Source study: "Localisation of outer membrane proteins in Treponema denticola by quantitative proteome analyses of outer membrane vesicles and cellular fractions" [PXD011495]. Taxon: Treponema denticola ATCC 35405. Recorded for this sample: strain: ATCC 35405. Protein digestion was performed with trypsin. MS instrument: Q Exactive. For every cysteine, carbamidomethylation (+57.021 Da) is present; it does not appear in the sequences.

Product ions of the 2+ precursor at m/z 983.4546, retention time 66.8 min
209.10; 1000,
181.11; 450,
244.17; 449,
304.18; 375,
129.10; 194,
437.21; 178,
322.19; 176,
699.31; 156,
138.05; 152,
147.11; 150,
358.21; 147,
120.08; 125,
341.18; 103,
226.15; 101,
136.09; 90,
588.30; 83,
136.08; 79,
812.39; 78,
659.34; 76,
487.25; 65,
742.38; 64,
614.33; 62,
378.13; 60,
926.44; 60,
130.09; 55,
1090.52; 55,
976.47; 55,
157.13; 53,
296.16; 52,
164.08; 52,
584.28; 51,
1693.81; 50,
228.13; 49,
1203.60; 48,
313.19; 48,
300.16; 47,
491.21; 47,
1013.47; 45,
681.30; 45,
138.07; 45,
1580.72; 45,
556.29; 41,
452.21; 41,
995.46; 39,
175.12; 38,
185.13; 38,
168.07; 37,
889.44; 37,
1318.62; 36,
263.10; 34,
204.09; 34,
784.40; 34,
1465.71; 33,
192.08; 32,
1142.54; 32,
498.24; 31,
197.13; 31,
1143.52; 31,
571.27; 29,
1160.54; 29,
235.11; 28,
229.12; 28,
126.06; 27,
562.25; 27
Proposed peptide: HAIDFDLNSFM[Oxidation]ATENPK
Confidence: 99%
Explained intensity: 84%; Cleavages seen: 15 of 16; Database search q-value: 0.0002; From protein: Uncharacterized protein (TDE_1327, Q73N29); Order not shown by the fragments: H1-A2
What each peak is: 120.08 [F immonium], 129.10 [y1-H2O], 130.09 [y1-NH3], 147.11 [y1], 157.13 [internal AI-CO], 181.11 [a2], 185.13 [internal AI], 209.10 [b2], 226.15 [y2-H2O], 228.13 [internal LN], 229.12 [internal ID], 235.11 [internal SF], 244.17 [y2], 263.10 [internal DF], 300.16 [internal AID], 304.18 [b3-H2O], 322.19 [b3], 341.18 [y3-NH3], 358.21 [y3], 378.13 [internal DFD], 437.21 [b4], 487.25 [y4], 491.21 [internal IDFD], 498.24 [b9-H2O²⁺], 556.29 [a5], 571.27 [y5-NH3], 584.28 [b5], 588.30 [y5], 659.34 [y6], 681.30 [b6-H2O], 699.31 [b6], 742.38 [y7-CH4SO], 784.40 [a7], 812.39 [b7], 889.44 [y8-CH4SO], 926.44 [b8], 976.47 [y9-CH4SO], 995.46 [b9-H2O], 1013.47 [b9], 1090.52 [y10-CH4SO], 1142.54 [b10-H2O], 1160.54 [b10], 1203.60 [y11-CH4SO], 1580.72 [y14-CH4SO], 1693.81 [y15-CH4SO]